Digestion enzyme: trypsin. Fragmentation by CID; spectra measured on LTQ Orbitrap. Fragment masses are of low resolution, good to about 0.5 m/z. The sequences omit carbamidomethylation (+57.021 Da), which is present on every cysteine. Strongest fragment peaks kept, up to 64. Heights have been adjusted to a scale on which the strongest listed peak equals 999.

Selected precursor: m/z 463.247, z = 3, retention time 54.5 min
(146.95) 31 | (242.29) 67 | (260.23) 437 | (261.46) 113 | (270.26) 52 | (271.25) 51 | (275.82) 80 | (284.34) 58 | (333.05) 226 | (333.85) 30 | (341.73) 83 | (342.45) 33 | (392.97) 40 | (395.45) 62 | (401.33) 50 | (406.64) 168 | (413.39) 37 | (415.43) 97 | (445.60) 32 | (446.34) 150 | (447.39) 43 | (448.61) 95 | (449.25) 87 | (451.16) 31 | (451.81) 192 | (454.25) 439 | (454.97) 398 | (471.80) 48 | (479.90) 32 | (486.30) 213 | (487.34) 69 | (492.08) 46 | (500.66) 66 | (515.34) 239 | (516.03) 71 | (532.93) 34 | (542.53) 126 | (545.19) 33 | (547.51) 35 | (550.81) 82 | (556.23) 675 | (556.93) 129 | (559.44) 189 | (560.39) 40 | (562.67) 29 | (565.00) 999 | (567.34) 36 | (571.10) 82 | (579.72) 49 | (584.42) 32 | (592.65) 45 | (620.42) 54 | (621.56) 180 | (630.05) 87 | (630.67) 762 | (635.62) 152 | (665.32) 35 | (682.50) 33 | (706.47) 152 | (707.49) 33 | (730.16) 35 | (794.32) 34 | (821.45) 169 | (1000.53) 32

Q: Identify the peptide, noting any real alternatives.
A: KTEAHDFLGELK, confident, 99%

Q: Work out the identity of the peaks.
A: 242.29: y2-H2O | 260.23: y2 | 284.34: b5++ | 341.73: b6++ | 415.43: b7++ | 446.34: y4 | 447.39: y4 isotope | 471.80: b8++ | 479.90: y8++ | 515.34: y9++ | 556.23: b10-H2O++ or b10-NH3++ | 559.44: y5 | 560.39: y5 isotope | 565.00: b10++ | 567.34: b5 | 621.56: b11++ or y11-H2O++ | 630.67: y11++ | 665.32: b6-NH3 | 682.50: b6 | 706.47: y6 | 707.49: y6 isotope | 821.45: y7

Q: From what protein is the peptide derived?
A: Esterase-like activity of phytase family protein (E0H31_19530, A0A8G2MP63, Rhizobium leguminosarum), residues 672 to 683.

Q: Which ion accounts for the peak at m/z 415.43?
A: The ion b7++ gives the peak at m/z 415.43; it corresponds to the first 7 residues (KTEAHDF), charge 2+.

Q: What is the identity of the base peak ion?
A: The ion b10++ accounts for m/z 565.00: the first 10 residues (KTEAHDFLGE), charge 2+.

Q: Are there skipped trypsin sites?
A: 1 altogether: after K1.